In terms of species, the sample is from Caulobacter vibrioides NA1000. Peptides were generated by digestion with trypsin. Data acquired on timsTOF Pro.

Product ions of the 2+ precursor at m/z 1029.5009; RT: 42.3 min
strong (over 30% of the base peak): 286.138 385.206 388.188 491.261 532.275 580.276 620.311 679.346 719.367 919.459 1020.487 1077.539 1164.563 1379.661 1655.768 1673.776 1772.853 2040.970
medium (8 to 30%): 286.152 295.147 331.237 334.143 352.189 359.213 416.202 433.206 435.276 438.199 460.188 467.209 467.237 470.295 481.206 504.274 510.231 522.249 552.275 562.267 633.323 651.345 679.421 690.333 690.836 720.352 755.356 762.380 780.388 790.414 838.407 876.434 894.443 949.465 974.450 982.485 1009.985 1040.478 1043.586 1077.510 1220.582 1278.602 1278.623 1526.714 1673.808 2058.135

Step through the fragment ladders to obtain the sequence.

Precursor m/z 1029.5009 at 2+ works out to 2056.987 Da neutral mass.

We read the y series from the C-terminus, starting from water plus a proton (19.018):
y ion 331.237: +312.219 = perhaps R + R
y ion 491.261: +160.024 = C(+57.02)
y ion 620.311: +129.050 = E
y ion 719.367: +99.056 = V
y ion 790.414: +71.047 = A
y ion 919.459: +129.045 = E
y ion 1020.487: +101.028 = T
y ion 1077.510: +57.023 = G
y ion 1278.602: +201.092 = tentatively N + S, order unknown
y ion 1379.661: +101.059 = T
y ion 1526.714: +147.053 = F
y ion 1673.776: +147.062 = F
y ion 1772.853: +99.077 = V
Beyond the last y ion, up to the whole peptide (MH+): 285.14 = tentatively E + R, or V + W, order unknown

b ions: N-terminus first, starting mass one proton (1.007):
b ion 286.138: +285.131 = tentatively E + R, or V + W, order unknown
b ion 385.206: +99.068 = V
b ion 532.275: +147.069 = F
b ion 679.346: +147.071 = F
b ion 780.388: +101.042 = T
b ion 894.443: +114.055 = N

Across the two ladders, b 894.443 to the complement of y 1077.510: 87.05 = S

From these steps alone: [285.131]VFFTNSGTEAVEC(+57.02)[312.219].

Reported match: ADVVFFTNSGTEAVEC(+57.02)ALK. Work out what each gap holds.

285.131 Da is ADV, whose residues add up to 285.132.
312.219 Da is ALK, whose residues add up to 312.216.
Peptide mass: 2056.978 Da (calculated).

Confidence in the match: near certain, 99%
Fragment ions:
331.24 → y3+
491.26 → y4+
620.31 → y5+
719.37 → y6+
790.41 → y7+
919.46 → y8+
1020.49 → y9+
1077.51 → y10+
1164.56 → y11+
1278.60 → y12+
1379.66 → y13+
690.33 → y13++
1526.71 → y14+
1673.78 → y15+
1772.85 → y16+
286.14 → b3+
385.21 → b4+
532.28 → b5+
679.35 → b6+
780.39 → b7+
894.44 → b8+
755.36 → y14-NH3++
1655.77 → y15-H2O+
762.38 → b7-H2O+
876.43 → b8-H2O+
460.19 → internal AVEC(+57.02)
510.23 → internal FFTN
690.84 → y13++ isotope